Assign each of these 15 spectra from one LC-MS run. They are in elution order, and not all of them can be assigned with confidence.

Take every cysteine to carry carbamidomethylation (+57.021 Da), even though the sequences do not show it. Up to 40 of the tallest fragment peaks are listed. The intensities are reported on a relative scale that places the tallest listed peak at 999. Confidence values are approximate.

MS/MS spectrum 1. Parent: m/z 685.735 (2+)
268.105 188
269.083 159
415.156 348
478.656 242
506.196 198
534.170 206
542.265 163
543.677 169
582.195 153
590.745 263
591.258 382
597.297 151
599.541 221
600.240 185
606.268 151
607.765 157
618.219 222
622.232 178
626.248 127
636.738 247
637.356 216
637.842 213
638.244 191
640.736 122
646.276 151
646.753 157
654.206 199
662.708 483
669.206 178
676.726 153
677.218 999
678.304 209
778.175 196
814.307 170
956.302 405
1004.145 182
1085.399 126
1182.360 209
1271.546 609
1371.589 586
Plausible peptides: {"GNNESY(+79.97)HY(+79.97)AR": 0.55}
Neutral mass: 1369.455 Da
Interpreted peaks: 626.248 y4; 956.302 y6 +SY(+79.97); 478.656 y6^2; 415.156 b4; 534.170 y7-H2O^2; 1182.360 y8-NH3; 268.105 b3-H2O; 269.083 b3-NH3; 636.738 parent-H3PO4^2; 676.726 parent-H2O^2; 677.218 parent-NH3^2

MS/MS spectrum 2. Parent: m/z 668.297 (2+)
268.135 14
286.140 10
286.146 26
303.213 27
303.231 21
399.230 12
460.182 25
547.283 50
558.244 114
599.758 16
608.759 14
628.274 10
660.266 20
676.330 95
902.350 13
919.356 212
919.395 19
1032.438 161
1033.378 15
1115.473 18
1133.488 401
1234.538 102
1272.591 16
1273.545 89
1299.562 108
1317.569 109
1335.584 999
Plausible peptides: {"TTTIY(+79.97)EEDKR": 0.99}
Mods: phosphorylation on Y5
Molecular formula: C53H87N14O24P
Cleavages seen: 7 of 9
Protein's organism: Homo sapiens
Neutral mass: 1334.579 Da
Interpreted peaks: 303.213 y2 +KR; 547.283 y4 +ED; 676.330 y5 +E; 919.356 y6 +Y(+79.97); 460.182 y6^2; 1032.438 y7 +I; 1133.488 y8 +T; 1234.538 y9 +T; 660.266 b5; 1033.378 b8 +EED; 1115.473 y8-H2O; 558.244 y8-H2O^2; 286.140 b3-H2O; 1335.584 parent

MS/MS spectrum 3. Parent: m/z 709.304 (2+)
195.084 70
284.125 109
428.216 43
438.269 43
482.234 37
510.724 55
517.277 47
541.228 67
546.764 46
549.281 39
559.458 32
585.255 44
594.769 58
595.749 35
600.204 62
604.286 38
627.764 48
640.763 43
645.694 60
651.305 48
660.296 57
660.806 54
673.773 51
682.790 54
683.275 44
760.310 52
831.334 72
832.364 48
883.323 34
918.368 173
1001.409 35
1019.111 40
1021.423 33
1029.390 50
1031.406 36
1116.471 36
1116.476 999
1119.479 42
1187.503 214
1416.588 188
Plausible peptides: {"ETAPTSAY(+79.97)SSPAR": 0.99}
Mods: phosphorylation on Y8
Molecular formula: C56H89N16O25P
Cleavages seen: 6 of 12
Protein's organism: Homo sapiens
Neutral mass: 1416.593 Da
Interpreted peaks: 517.277 y5; 760.310 y6 +Y(+79.97); 831.334 y7 +A; 918.368 y8 +S; 1116.471 y10 +PT; 1187.503 y11 +A; 1001.409 y9-H2O; 585.255 y11-H2O^2; 284.125 b3-H2O; 482.234 b5-H2O; 883.323 b8-H2O; 600.204 PTSAY(+79.97) internal

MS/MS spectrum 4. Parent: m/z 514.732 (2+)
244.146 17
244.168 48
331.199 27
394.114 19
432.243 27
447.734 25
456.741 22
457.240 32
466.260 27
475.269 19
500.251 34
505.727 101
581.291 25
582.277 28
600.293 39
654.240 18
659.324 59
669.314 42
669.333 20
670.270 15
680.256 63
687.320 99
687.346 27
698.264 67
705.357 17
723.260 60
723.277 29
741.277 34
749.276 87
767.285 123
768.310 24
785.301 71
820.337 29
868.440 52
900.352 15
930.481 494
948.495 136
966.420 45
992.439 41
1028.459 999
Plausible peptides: {"S(+79.97)RSWTSPK": 0.70, "SRS(+79.97)WTSPK": 0.30}
Positional isomers that this scan does not fully resolve.
Protein's organism: Homo sapiens
Neutral mass: 1027.449 Da
Interpreted peaks (first sequence): 244.168 y2 +PK; 331.199 y3 +S; 432.243 y4 +T; 705.357 y6 +SW; 698.264 b5; 785.301 b6 +S; 687.346 y6-H2O; 394.114 b3-NH3; 600.293 b5-H3PO4; 680.256 b5-H2O; 687.320 b6-H3PO4; 767.285 b6-H2O; 670.270 a5; 505.727 parent-H2O^2; 1028.459 parent

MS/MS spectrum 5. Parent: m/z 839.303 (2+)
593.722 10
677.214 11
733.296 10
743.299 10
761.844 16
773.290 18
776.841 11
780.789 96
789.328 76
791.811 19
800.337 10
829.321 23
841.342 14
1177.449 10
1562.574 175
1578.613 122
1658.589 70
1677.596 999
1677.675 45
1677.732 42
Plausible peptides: {"DPMY(+79.97)DRY(+79.97)RDMR": 0.60}
Neutral mass: 1676.591 Da
Interpreted peaks: 1562.574 y10; 1677.596 parent

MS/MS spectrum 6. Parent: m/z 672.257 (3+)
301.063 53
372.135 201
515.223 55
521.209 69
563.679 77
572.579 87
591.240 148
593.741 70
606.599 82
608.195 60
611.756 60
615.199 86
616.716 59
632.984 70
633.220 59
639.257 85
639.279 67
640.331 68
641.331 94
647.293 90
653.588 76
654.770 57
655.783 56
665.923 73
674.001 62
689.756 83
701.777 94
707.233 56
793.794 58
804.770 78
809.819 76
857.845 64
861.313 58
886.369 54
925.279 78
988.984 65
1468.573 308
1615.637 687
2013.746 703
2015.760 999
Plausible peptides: {"Y(+79.97)GVFCSGHNEAVSHY(+79.97)K": 0.80, "Y(+79.97)GVFCSGHNEAVS(+79.97)HYK": 0.10}
Positional isomers that this scan does not fully resolve.
Protein's organism: Homo sapiens
Neutral mass: 2013.749 Da
Interpreted peaks (first sequence): 654.770 y11^2; 1468.573 y12 +C; 1615.637 y13 +F; 857.845 y14^2 +V; 886.369 y15^2 +G; 301.063 b2 +Y(+79.97)G; 707.233 b5 +VFC; 372.135 a3

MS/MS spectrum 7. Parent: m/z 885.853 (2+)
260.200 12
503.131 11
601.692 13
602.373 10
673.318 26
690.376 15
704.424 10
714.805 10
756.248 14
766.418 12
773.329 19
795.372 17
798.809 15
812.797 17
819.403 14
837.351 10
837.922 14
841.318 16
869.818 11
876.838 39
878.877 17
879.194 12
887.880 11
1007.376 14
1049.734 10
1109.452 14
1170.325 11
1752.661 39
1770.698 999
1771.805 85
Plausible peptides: {"VY(+79.97)CGHEY(+79.97)TINNLK": 0.80, "VY(+79.97)CGHEYT(+79.97)INNLK": 0.05}
Positional isomers that this scan does not fully resolve.
Protein's organism: Homo sapiens
Neutral mass: 1769.691 Da
Interpreted peaks (first sequence): 260.200 y2 +LK; 714.805 y11^2; 503.131 b3 +VY(+79.97)C; 1170.325 b8; 756.248 b11^2 +INN; 812.797 b12^2 +L; 876.838 parent-H2O^2

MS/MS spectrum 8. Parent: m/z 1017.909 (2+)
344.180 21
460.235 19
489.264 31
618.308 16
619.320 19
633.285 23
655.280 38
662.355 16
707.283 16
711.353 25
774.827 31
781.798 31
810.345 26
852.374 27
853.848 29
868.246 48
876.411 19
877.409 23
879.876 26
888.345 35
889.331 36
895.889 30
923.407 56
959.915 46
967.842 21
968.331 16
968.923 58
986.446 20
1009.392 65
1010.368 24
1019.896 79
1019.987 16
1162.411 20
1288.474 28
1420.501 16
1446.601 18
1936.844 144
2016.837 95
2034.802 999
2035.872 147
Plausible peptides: {"FLETDS(+79.97)EEEQEEVNEK": 0.75, "FLET(+79.97)DSEEEQEEVNEK": 0.15}
Positional isomers that this scan does not fully resolve.
Protein's organism: Homo sapiens
Neutral mass: 2033.803 Da
Interpreted peaks (first sequence): 489.264 y4; 618.308 y5 +E; 1288.474 b10; 986.446 y8-H2O; 1446.601 y12-H3PO4; 968.923 parent-H3PO4^2; 1009.392 parent-NH3^2; 2034.802 parent

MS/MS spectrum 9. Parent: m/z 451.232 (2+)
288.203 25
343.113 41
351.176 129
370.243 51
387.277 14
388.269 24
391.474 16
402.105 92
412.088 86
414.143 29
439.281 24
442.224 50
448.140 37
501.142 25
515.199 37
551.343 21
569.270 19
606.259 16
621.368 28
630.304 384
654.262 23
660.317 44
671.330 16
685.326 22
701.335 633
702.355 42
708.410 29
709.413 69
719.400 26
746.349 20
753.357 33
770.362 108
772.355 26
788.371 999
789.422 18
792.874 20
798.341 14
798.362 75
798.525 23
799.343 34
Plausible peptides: {"LSAY(+79.97)VLR": 0.50, "LSAY(+79.97)VIR": 0.50}
These differ only by I and L, which have the same mass.
Neutral mass: 900.449 Da
Interpreted peaks (first sequence): 288.203 y2 +LR; 387.277 y3 +V; 630.304 y4 +Y(+79.97); 701.335 y5 +A; 351.176 y5^2; 788.371 y6 +S; 515.199 b4; 370.243 y3-NH3; 770.362 y6-H2O; 442.224 parent-H2O^2; 402.105 SAY(+79.97) internal; 414.143 AY(+79.97)V internal

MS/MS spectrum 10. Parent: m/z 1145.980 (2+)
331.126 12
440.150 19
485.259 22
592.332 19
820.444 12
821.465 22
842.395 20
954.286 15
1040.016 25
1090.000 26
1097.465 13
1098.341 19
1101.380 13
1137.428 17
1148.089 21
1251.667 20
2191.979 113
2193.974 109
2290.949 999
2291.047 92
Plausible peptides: none found
Neutral mass: 2289.945 Da

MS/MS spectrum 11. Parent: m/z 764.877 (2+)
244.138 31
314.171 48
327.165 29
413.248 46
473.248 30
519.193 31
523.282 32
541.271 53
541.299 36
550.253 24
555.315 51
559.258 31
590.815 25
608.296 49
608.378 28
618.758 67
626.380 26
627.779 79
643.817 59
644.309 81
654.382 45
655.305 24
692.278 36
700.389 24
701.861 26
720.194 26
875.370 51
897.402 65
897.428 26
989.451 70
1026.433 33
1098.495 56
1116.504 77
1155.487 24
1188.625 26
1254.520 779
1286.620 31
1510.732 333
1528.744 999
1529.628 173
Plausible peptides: {"ELAVQIY(+79.97)EEARK": 0.99}
Mods: phosphorylation on Y7
Molecular formula: C64H106N17O24P
Cleavages seen: 7 of 11
Neutral mass: 1527.739 Da
Interpreted peaks: 875.370 y6; 1116.504 y8 +QI; 608.296 y9^2 +V; 1286.620 y10 +A; 643.817 y10^2; 314.171 b3 +ELA; 541.299 b5 +VQ; 654.382 b6 +I; 897.402 b7 +Y(+79.97); 1155.487 b9 +EE; 1098.495 y8-H2O; 550.253 y8-NH3^2; 523.282 b5-H2O; 1528.744 parent

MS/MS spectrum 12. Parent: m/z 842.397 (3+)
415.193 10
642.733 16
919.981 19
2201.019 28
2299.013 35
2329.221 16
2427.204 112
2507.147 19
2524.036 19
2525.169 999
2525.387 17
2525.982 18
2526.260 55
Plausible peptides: {"ILGS(+79.97)AS(+79.97)PEEEQEKPILDRPTR": 0.25, "ILGSAS(+79.97)PEEEQEKPILDRPT(+79.97)R": 0.20, "ILGS(+79.97)ASPEEEQEKPILDRPT(+79.97)R": 0.10}
Positional isomers that this scan does not fully resolve.
Neutral mass: 2524.169 Da
Interpreted peaks (first sequence): 2299.013 y19; 2201.019 y19-H3PO4; 2525.169 parent

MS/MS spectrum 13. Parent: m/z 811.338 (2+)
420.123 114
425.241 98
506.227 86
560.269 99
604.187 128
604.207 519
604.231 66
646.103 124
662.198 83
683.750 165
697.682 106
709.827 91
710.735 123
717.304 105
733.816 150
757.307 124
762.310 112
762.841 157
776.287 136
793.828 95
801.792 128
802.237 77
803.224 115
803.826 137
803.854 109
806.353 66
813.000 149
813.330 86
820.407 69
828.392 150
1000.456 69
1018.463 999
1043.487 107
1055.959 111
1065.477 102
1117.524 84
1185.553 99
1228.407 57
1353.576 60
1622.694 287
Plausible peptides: {"KQSESEDTLPSFS(+79.97)S": 0.60, "KQSESEDTLPS(+79.97)FSS": 0.25}
Positional isomers that this scan does not fully resolve.
Protein's organism: Homo sapiens
Neutral mass: 1620.661 Da
Interpreted peaks (first sequence): 420.123 y3 +FS(+79.97)S; 604.207 y5 +PS; 560.269 b5; 1018.463 b9; 506.227 y5-H3PO4; 1000.456 b9-H2O; 709.827 b13-H3PO4^2

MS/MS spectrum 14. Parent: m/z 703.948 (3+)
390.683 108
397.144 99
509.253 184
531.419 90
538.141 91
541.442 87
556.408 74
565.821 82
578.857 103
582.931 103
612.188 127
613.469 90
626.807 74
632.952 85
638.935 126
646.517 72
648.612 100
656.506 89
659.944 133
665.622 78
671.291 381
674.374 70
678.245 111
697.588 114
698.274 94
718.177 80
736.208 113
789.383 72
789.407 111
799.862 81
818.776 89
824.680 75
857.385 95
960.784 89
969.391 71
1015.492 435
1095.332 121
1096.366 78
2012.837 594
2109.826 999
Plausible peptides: {"DGS(+79.97)GDSHPDFPEDADIDLK": 0.85}
Mods: phosphorylation on S3
Molecular formula: C85H125N22O39P
Cleavages seen: 7 of 18
Protein's organism: Homo sapiens
Neutral mass: 2108.822 Da
Interpreted peaks: 674.374 y6; 789.407 y7 +D; 1015.492 y9 +PE; 799.862 y14^2; 857.385 y15^2 +D; 969.391 y17^2 +S(+79.97)G; 736.208 b7; 1095.332 b10 +PDF; 718.177 b7-H2O; 671.291 parent-H3PO4^3; 698.274 parent-NH3^3; 2109.826 parent; 397.144 GDSH internal

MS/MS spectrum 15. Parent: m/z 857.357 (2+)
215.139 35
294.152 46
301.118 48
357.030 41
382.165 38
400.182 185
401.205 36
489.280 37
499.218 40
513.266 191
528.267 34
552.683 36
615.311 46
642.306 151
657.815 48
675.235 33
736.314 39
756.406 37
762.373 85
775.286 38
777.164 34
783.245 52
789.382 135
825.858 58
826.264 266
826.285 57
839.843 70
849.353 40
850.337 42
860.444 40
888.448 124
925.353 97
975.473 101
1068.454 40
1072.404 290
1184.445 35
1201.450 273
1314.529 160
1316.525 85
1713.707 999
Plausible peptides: {"NEGVIEFVSY(+79.97)SDM(+15.99)K": 0.99}
Mods: phosphorylation on Y10 and oxidation on M13
Molecular formula: C71H109N16O29PS
Cleavages seen: 8 of 13
Protein's organism: Homo sapiens
Neutral mass: 1712.699 Da
Interpreted peaks: 294.152 y2 +M(+15.99)K; 826.264 y6; 925.353 y7 +V; 1072.404 y8 +F; 1201.450 y9 +E; 1314.529 y10 +I; 301.118 b3 +NEG; 400.182 b4 +V; 513.266 b5 +I; 642.306 b6 +E; 789.382 b7 +F; 888.448 b8 +V; 975.473 b9 +S; 675.235 y5-CH4SO; 1184.445 y9-NH3; 382.165 b4-H2O; 1713.707 parent

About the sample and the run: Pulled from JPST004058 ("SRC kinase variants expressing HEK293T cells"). The sample was prepared from Homo sapiens. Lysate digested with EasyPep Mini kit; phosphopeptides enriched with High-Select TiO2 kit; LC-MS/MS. The sample: strain: HEK293T; material: cell lysate; extract: TiO2 phosphopeptide enrichment. Protein cleavage by trypsin.